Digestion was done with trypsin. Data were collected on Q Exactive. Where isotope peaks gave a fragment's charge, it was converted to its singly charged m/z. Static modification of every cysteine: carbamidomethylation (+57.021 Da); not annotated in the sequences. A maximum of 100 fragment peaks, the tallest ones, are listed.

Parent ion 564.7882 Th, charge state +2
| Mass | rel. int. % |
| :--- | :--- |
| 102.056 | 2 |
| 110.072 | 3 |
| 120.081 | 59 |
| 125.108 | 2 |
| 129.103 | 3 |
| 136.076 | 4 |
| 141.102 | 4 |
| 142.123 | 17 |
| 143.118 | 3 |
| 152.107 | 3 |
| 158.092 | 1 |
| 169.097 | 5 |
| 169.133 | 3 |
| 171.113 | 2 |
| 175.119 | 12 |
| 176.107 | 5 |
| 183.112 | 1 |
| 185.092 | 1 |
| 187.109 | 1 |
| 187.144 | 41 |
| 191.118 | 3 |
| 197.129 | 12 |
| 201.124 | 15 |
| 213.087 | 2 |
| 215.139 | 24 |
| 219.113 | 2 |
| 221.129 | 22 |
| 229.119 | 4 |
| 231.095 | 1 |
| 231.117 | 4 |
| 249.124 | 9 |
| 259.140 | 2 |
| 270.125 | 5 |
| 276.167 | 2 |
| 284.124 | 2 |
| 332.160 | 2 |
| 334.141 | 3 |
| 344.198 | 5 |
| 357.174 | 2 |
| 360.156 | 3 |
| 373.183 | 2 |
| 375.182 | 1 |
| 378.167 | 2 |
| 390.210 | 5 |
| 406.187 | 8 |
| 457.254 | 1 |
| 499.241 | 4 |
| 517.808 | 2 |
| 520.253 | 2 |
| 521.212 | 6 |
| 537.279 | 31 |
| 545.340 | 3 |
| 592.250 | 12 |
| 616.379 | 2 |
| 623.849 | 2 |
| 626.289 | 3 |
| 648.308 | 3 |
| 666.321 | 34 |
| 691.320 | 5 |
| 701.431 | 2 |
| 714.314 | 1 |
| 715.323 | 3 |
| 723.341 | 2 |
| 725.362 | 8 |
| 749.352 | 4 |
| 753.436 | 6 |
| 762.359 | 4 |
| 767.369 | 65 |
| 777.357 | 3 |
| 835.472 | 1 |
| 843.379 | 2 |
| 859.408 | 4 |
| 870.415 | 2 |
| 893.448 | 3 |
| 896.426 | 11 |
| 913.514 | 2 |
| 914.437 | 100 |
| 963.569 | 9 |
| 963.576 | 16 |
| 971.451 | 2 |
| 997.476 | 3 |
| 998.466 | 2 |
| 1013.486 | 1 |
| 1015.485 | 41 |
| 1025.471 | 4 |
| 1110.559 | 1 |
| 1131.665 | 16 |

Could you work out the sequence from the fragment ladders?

Precursor at m/z 564.7882 and 2+, hence neutral mass 1127.562 Da.

The y-ion series, read from the C-terminus, with a start of 19.018 (water plus a proton):
y1 175.119: +156.101 = R
y2 276.167: +101.048 = T
y3 390.210: +114.043 = N
y4 537.279: +147.069 = F
y5 666.321: +129.042 = E
y6 767.369: +101.048 = T
y7 914.437: +147.068 = F
y8 1015.485: +101.048 = T
The whole peptide (MH+) lies 113.08 above the last y ion, matching L/I

For the matched peptide, ITFTEFNTR, the calculated mass is 1127.561 Da. Note that the steps do not separate L from I.

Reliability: 0.99
Fragment matches: 102.056 = immonium E, 120.081 = immonium F, 158.092 = y1-NH3, 175.119 = y1, 187.144 = a2, 197.129 = b2-H2O, 215.139 = b2, 221.129 = internal TF-CO, 249.124 = internal TF, 259.140 = y2-NH3, 276.167 = y2, 344.198 = b3-H2O, 360.156 = internal FTE-H2O, 373.183 = y3-NH3, 375.182 = y6-H2O^2+, 378.167 = internal FTE, 390.210 = y3, 499.241 = y8-H2O^2+, 520.253 = y4-NH3, 537.279 = y4, 648.308 = y5-H2O, 666.321 = y5, 749.352 = y6-H2O, 767.369 = y6, 896.426 = y7-H2O, 914.437 = y7, 997.476 = y8-H2O, 998.466 = y8-NH3, 1015.485 = y8